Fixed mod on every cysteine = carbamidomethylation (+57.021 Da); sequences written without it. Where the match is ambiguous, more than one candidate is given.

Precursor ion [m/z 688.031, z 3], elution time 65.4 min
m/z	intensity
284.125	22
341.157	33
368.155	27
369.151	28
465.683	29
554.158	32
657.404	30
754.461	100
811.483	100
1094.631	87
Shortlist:
1. QQQQQQQAPSVGPAAAAVVR [60%]
2. other [40%]
Precursor neutral mass: 2061.071 Da
Peak labels: {"368.155": "b3-NH3", "657.404": "y7", "754.461": "y8", "811.483": "y9", "1094.631": "y12"}

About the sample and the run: This one is from Chlamydomonas reinhardtii. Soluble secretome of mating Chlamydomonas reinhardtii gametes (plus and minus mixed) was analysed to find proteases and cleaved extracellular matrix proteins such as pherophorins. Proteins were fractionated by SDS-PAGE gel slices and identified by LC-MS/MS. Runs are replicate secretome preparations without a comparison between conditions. Digestion was done with trypsin. Instrument: Orbitrap Fusion.